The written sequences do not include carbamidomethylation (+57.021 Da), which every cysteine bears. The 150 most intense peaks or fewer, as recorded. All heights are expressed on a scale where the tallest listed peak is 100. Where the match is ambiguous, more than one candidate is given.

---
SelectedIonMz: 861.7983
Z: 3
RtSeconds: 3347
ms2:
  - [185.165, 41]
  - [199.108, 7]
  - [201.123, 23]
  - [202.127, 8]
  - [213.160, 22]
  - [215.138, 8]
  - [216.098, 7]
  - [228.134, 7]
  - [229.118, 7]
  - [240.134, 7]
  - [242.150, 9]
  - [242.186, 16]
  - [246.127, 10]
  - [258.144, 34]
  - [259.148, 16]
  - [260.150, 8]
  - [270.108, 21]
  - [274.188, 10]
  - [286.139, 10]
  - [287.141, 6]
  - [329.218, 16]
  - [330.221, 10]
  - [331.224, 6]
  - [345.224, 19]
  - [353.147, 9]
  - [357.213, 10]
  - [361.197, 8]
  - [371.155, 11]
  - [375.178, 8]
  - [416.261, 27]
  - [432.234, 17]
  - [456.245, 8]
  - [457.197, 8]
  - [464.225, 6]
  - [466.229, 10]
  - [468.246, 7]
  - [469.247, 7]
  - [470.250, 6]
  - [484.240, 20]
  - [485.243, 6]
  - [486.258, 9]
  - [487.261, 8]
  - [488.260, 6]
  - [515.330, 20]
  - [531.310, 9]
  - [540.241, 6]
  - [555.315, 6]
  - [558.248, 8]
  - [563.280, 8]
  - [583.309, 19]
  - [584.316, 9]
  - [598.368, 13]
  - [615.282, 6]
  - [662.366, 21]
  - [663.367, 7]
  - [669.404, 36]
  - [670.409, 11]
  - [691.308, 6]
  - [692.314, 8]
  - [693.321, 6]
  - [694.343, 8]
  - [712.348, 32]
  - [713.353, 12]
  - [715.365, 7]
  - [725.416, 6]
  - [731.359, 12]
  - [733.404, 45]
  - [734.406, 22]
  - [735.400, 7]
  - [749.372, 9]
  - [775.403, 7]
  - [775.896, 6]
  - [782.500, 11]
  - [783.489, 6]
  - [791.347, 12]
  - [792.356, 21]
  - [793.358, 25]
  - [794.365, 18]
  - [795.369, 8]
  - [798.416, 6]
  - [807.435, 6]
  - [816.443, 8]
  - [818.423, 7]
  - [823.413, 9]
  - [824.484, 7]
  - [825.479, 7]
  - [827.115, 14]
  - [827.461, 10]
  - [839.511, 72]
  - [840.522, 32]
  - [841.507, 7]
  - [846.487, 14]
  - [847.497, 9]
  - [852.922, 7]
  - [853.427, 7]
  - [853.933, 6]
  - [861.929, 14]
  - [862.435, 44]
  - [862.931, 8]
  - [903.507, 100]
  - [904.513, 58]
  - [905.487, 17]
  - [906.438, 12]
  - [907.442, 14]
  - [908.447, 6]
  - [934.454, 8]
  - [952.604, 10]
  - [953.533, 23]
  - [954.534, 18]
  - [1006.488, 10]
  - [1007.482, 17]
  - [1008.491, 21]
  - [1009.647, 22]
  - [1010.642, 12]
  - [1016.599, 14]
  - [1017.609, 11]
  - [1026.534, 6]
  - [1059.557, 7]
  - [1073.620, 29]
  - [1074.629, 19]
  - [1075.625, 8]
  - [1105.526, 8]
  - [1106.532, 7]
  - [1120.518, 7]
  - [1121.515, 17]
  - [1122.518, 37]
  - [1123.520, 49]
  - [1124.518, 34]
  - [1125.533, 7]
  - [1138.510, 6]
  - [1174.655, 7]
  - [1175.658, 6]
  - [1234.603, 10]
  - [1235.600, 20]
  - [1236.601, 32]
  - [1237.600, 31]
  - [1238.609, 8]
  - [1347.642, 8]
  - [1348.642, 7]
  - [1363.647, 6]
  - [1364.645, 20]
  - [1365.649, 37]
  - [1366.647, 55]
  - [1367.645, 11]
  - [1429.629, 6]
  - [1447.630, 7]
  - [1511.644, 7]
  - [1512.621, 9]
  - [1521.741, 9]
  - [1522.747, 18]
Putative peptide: LKPGDTIVEPTSGNTGIGLAM[Oxidation]VAAVR
Confidence in the match: 99%
Modified residues: oxidation on M21; Calculated mass: 2582.3738 Da; Backbone bonds with an ion: 15 of 25; Measured neutral mass: 2582.373 Da
Matched peaks:
274.19	y2+ +VR
345.22	y3+ +A
416.26	y4+ +A
515.33	y5+ +V
662.37	y6+ +M[Oxidation]
733.40	y7+ +A
846.49	y8+ +L
903.51	y9+ +G
1016.60	y10+ +I
1073.62	y11+ +G
1174.66	y12+ +T
242.19	b2+ +LK
725.42	b7+
824.48	b8+ +V
953.53	b9+ +E
598.37	y6-CH4SO+
669.40	y7-CH4SO+
839.51	y9-CH4SO+
775.40	b16-H2O++
1026.53	b21-NH3++
228.13	int. GIG
242.15	int. GLA
270.11	int. PGD
286.14	int. PTS
371.16	int. PGDT
484.24	int. PGDTI
558.25	int. PTSGNT
583.31	int. PGDTIV
485.24	int. PGDTI isotope
584.32	int. PGDTIV isotope
663.37	y6+ isotope
670.41	y7-CH4SO+ isotope
734.41	y7+ isotope
840.52	y9-CH4SO+ isotope
847.50	y8+ isotope
904.51	y9+ isotope
954.53	b9+ isotope
1017.61	y10+ isotope
1074.63	y11+ isotope
1075.63	y11+ 2nd isotope
1175.66	y12+ isotope

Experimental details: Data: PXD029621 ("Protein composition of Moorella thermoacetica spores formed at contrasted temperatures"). Sample source (organism): Moorella thermoacetica ATCC 39073. Sample details: strain: ATCC 39073; material: spores; treatment: sporulation at 55 °C; medium: meat liver agar; extract: total spore protein extract. Protease used: trypsin. Acquisition details: instrument Exactive Plus, fragmentation HCD.